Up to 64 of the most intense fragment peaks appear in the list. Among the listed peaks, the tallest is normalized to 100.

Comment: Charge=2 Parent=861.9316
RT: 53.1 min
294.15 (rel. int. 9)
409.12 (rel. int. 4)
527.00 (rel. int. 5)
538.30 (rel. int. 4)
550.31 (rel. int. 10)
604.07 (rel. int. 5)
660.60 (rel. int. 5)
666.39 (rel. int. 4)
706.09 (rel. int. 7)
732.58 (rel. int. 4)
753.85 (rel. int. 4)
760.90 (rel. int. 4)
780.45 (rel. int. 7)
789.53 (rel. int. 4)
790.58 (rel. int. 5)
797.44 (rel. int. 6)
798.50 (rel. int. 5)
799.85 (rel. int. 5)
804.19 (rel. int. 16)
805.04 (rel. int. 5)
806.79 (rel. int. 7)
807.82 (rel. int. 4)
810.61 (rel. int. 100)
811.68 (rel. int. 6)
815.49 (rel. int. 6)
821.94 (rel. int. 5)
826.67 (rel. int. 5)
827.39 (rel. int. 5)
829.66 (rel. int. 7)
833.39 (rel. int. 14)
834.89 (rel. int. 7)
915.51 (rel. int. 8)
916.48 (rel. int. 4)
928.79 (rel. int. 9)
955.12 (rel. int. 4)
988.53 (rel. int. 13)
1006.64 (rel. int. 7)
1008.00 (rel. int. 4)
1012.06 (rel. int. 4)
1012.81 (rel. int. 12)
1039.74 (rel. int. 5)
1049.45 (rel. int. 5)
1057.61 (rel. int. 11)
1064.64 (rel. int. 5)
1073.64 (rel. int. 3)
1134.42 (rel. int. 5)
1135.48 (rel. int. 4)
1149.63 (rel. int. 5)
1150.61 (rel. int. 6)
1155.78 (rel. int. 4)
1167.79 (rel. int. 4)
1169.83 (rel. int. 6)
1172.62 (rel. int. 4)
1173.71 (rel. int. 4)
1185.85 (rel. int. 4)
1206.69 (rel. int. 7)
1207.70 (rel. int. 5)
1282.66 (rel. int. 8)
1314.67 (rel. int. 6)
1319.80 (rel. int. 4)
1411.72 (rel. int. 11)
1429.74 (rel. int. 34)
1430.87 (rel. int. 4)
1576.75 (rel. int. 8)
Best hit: ESSELLRIEQEDFK (confident, 99%)
Elemental formula: C74H119N19O28; Monoisotopic mass: 1721.8472 Da; Matched intensity: 22%; Cleavages seen: 7 of 13; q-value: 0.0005
Interpreted peaks: 294.15 y2, 409.12 y3, 538.30 y4, 666.39 y5, 815.49 b7, 1039.74 b9-H2O, 1057.61 b9, 1064.64 y8, 1167.79 b10-H2O, 1314.67 b11, 1411.72 b12-H2O, 1429.74 b12, 1430.87 b12 M+1, 1576.75 b13

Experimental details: The study covers Mus musculus and Rattus norvegicus. Experimental condition: material: brain membrane fraction; genotype: NRX3 knockout; treatment: affinity purification with anti-NRX3; method: Orbitrap Elite, CID top10. The digesting enzyme was trypsin. The method of fragmentation was CID. Fragment masses are of low resolution, good to about 0.5 m/z.